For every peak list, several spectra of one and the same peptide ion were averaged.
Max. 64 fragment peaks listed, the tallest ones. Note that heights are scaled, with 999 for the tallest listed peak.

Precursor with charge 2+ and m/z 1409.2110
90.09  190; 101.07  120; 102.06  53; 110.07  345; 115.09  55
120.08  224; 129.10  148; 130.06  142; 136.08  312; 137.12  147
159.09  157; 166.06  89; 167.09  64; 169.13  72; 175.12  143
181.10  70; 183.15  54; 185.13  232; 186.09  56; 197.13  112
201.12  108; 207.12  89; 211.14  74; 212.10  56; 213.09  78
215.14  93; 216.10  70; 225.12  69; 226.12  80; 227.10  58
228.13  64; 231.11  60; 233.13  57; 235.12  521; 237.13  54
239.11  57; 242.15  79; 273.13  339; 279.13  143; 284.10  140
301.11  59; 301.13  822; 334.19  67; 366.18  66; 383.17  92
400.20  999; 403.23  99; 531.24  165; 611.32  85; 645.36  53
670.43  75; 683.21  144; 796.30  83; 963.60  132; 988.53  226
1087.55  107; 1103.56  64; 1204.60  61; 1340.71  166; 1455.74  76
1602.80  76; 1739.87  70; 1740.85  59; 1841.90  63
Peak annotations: {"400.20": "b3+", "301.13": "b2+", "235.12": "internal PH", "110.07": "imm H", "273.13": "a2+", "185.13": "y1+", "988.53": "y8+", "120.08": "imm F", "1340.71": "y11+", "531.24": "b4+", "159.09": "imm W", "284.10": "b2-NH3+", "197.13": "internal IT-H2O", "201.12": "internal VT", "1087.55": "y18++", "403.23": "y3+", "215.14": "internal IT", "383.17": "b3-NH3+", "207.12": "internal PH-CO", "1455.74": "y12+", "1602.80": "y13+", "211.14": "internal IP", "1739.87": "y14+", "334.19": "internal PHV", "1103.56": "y9+", "1204.60": "y10+", "231.11": "internal VM", "1740.85": "y14+ isotope", "239.11": "internal TH", "237.13": "internal HV", "183.15": "internal IP-CO", "102.06": "imm E", "645.36": "y5+"}
Best candidate: NWVMIPHVTHFDK[+8.0142]TDITELEAFR[+10.0083]
Confidence: very strong
Other candidates: n/a
Modifications: a heavy SILAC label on K13 and a heavy SILAC label on R23
Calculated mass: 2816.4075 Da
Bonds covered: 14 of 22
From protein: Dihydrolipoyllysine-residue acetyltransferase component of pyruvate dehydrogenase complex (aceF, P06959)
Residues: 419-441
Order not fixed by the main ion series: N1-W2, P6-T9, I16-E18, L19-E20, A21-F22

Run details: Species sampled: Escherichia coli. The fragments were produced by HCD.